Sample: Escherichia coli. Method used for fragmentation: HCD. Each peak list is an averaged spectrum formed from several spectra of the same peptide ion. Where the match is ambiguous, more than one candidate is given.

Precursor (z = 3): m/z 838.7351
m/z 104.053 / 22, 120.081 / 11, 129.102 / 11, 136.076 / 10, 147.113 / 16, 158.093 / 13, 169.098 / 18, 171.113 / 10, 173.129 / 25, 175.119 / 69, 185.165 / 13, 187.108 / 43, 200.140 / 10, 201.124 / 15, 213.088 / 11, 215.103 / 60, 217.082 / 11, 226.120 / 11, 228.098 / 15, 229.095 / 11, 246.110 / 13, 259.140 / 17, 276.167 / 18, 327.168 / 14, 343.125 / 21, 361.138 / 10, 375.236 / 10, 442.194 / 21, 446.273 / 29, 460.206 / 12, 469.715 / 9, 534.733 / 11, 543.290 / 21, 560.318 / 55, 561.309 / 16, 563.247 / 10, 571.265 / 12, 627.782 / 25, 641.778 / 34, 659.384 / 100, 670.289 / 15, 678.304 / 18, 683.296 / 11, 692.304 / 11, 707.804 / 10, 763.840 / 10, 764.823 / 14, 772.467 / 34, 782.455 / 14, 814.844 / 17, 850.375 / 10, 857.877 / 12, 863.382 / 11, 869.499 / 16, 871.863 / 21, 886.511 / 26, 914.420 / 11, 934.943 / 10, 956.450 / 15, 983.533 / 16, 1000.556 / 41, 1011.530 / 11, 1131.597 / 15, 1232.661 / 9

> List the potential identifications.
VDTGSVLVESAGETMNNIVNAVTR and a potassium ion in place of a proton (+37.956 Da), position not fixed by the fragments
Confidence: 99%

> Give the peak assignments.
m/z 104.05: imm(M)
m/z 158.09: y1-NH3
m/z 171.11: int AV
m/z 173.13: int VT-CO
m/z 175.12: y1
m/z 187.11: a2
m/z 201.12: int VT
m/z 215.10: b2
m/z 217.08: int DT
m/z 228.10: int TGS-H2O
m/z 229.10: int NN
m/z 246.11: int TGS
m/z 259.14: y2-NH3
m/z 276.17: y2
m/z 361.14: int DTGS
m/z 375.24: y3
m/z 442.19: b5-H2O
m/z 446.27: y4
m/z 460.21: b5
m/z 543.29: y5-NH3
m/z 560.32: y5
m/z 659.38: y6
m/z 772.47: y7
m/z 863.38: y16-H2O²⁺
m/z 886.51: y8
m/z 983.53: y9-NH3
m/z 1000.56: y9
m/z 1131.60: y10